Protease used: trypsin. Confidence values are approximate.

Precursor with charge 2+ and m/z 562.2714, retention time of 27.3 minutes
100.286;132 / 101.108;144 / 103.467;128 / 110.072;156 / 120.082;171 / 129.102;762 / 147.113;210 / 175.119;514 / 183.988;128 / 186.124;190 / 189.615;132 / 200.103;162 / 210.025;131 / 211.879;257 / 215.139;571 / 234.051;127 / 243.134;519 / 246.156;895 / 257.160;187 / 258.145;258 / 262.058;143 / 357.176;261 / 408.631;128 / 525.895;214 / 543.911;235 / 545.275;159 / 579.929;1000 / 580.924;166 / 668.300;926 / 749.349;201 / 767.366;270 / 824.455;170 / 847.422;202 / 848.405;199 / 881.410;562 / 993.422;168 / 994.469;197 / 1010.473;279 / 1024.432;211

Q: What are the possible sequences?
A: IENVSYQDR
Chance of being right: 0.99

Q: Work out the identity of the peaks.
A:
175.119	y1
668.300	y5
767.366	y6
881.410	y7
243.134	b2
357.176	b3
749.349	y6-H2O
993.422	y8-NH3
215.139	a2

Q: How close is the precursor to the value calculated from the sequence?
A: The theoretical value, m/z 562.2726, yields a relative error of -2.0 ppm.